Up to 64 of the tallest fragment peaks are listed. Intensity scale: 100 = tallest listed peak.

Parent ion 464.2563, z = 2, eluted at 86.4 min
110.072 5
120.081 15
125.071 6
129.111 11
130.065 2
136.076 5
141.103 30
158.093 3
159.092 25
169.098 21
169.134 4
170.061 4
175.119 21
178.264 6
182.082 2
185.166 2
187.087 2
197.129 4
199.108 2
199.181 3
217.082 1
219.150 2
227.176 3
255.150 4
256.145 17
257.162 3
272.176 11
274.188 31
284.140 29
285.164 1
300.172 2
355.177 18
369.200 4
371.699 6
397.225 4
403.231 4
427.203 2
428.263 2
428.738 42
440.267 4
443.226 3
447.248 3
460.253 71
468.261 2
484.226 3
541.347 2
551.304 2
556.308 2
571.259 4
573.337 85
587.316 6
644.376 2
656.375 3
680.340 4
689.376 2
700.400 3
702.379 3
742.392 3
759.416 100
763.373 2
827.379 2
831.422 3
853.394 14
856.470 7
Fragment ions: 141.103 is a2, 158.093 is y1-NH3, 159.092 is W immonium, 169.098 is b2, 175.119 is y1, 256.145 is internal PW-CO, 257.162 is y2-NH3, 272.176 is internal WI-CO, 274.188 is y2, 284.140 is internal PW, 300.172 is internal WI, 355.177 is b3, 371.699 is y6-NH3^2+, 397.225 is internal PWI, 403.231 is y3, 428.738 is y7^2+, 440.267 is a4, 443.226 is y4-NH3, 460.253 is y4, 468.261 is b4, 556.308 is y5-NH3, 573.337 is y5, 742.392 is y6-NH3, 759.416 is y6, 856.470 is y7
Proposed sequence: APWIGEVR [99%]
Modified residues: none; Theoretical neutral mass: 926.4974 Da; Error: +0.7 ppm; Share of listed intensity explained: 79%; Order not fixed by the main ion series: none

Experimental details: The sample derives from Rhizobium etli CFN 42. Sample details: strain: CFN42; material: free-living cells; setting: free-living culture; time: 6 h growth; medium: minimal medium with ammonium chloride and succinate. Enzyme: trypsin. The spectra come from LTQ, and fragmentation was by HCD.